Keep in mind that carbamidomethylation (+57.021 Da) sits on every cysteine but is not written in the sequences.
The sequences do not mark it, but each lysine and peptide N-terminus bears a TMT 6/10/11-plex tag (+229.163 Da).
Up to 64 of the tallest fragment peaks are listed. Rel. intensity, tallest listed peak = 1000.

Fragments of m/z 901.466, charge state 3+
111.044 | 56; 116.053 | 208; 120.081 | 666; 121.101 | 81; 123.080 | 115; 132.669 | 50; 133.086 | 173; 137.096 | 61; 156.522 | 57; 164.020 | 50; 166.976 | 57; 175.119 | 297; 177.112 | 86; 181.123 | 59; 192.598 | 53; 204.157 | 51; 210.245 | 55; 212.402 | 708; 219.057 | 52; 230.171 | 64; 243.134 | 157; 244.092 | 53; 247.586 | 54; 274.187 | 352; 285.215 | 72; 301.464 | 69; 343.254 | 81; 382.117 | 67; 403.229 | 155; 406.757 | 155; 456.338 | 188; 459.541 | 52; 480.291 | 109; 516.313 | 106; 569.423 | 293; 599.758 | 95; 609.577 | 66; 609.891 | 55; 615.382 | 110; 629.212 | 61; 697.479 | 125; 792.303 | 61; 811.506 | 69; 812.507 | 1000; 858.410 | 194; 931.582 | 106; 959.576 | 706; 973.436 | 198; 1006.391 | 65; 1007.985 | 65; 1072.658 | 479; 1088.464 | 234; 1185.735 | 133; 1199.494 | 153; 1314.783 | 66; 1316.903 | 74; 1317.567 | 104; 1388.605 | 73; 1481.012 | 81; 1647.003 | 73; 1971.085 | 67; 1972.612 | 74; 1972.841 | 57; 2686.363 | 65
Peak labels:
mz,ion
120.081,immonium F
175.119,y1+
230.171,cleaved tag
243.134,int. LE
244.092,int. QD
274.187,y2+
343.254,b1+
403.229,y3+
456.338,b2+
516.313,y4+
569.423,b3+
599.758,y9-H2O++
615.382,y5+
697.479,b4+
812.507,b5+
858.410,y6+
931.582,a6+
959.576,b6+
973.436,y7+
1072.658,b7+
1088.464,y8+
1185.735,b8+
1199.494,y9-NH3+
1314.783,b9+
1317.567,y10+
1388.605,y11+
Shortlist:
1. LIIQDFILEATQDDY(ph)VLEVR	0.99
Modified residues: phosphorylation on Y15
Elemental formula: C117[13C]4H194N26[15N]O40P
Share of listed intensity explained: 64%
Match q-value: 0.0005
Protein match: Receptor-type tyrosine-protein phosphatase zeta (PTPRZ1, P23471)
Location: 2165-2184
Taxon: Homo sapiens
Residues the ladder does not order: T11-Q12

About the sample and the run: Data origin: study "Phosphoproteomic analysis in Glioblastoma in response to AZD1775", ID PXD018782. The sample was taken from Homo sapiens. Sample conditions: strain: patient-derived xenograft line GBM84; material: glioblastoma xenograft tumour tissue; health: glioblastoma; method: TMT10plex labelling. Digest: trypsin. Peptides were fragmented with HCD.